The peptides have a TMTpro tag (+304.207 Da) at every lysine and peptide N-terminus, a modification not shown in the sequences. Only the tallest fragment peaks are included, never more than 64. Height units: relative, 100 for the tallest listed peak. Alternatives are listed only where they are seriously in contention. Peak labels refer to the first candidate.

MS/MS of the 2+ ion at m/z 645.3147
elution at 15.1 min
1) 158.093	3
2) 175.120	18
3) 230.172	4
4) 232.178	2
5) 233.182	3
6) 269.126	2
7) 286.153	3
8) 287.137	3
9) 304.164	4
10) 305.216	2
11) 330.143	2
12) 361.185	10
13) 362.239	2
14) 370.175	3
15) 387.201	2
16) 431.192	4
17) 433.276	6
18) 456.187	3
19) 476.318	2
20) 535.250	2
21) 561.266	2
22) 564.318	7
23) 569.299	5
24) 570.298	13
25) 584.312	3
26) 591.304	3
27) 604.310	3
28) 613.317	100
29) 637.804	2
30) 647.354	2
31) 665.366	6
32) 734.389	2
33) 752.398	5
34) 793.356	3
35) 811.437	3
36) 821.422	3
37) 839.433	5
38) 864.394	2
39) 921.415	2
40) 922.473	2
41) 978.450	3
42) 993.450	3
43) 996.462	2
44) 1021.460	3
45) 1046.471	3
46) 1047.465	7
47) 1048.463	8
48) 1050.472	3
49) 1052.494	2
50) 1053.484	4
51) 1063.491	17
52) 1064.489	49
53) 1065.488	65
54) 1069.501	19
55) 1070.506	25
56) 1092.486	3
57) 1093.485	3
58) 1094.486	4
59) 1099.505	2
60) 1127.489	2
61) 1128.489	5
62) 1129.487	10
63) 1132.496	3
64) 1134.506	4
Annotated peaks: [(175.120, "y1 +R"), (304.164, "y2 +E"), (362.239, "b1 +G"), (433.276, "b2 +A"), (564.318, "b3 +M"), (665.366, "b4 +T"), (752.398, "b5 +S"), (839.433, "b6 +S"), (158.093, "y1-NH3"), (286.153, "y2-H2O"), (287.137, "y2-NH3"), (387.201, "y3-CH4SO"), (561.266, "y5-CH4SO"), (793.356, "y7-CH4SO"), (864.394, "y8-CH4SO"), (456.187, "y8-NH3^2+"), (647.354, "b4-H2O"), (734.389, "b5-H2O"), (821.422, "b6-H2O"), (922.473, "b7-CH4SO"), (811.437, "a6"), (613.317, "precursor-CH4SO^2+"), (305.216, "whole tag")]
Call: GAMTSSM(ox)ER
How sure: very likely
Not ruled out: -
PTMs: oxidation on M7
Molecular formula: C44[13C]7H89N13[15N]2O19S2
Bonds covered: 8 of 8
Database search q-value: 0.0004
Order not fixed by the main ion series: none

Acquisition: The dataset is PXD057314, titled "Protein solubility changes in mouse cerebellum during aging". The sample was obtained from Mus musculus. Experimental condition: run type: fraction series; material: cerebellum; fraction: 54. Digestion of the proteins employed trypsin. MS2 spectra: HCD, acquired on Orbitrap Exploris 480.